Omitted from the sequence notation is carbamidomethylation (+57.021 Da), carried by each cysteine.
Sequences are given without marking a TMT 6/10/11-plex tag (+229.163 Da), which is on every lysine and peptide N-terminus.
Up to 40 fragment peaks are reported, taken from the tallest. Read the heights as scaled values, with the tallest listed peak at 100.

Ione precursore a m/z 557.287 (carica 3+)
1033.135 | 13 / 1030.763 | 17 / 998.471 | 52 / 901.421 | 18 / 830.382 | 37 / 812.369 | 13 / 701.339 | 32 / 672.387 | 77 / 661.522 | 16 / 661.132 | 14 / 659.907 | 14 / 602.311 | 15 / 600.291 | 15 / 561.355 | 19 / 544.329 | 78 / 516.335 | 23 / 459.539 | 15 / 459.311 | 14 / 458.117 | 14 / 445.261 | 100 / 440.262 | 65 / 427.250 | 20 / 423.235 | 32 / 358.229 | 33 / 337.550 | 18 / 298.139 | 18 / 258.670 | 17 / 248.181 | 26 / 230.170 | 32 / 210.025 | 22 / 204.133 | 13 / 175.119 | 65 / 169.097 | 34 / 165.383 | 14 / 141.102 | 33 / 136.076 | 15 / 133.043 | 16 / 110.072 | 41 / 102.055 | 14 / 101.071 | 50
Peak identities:
101.07	immonium Q
102.06	immonium E
133.04	immonium C(cam)
141.10	internal PA-CO
169.10	internal PA
175.12	y1
230.17	whole tag
298.14	internal PAE
358.23	b1
423.24	y4-NH3
427.25	b2-H2O
440.26	y4
445.26	b2
516.34	a3
544.33	b3
600.29	y5
672.39	b4
701.34	y6
812.37	y7-H2O
830.38	y7
901.42	y8
998.47	y9
Candidates:
1. QSVQPAETCPPAR	0.99
Mods: only the fixed ones
Share of listed intensity explained: 73%
Cleavages seen: 10 of 12

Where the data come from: Origin (species): Mus musculus. Sample conditions: material: primary lung fibroblasts; tmt channels: control, hypoosmotic, hyperosmotic, low temperature, high temperature (duplicates) mixed in one run. Cleaved with trypsin. Instrument: Q Exactive, HCD.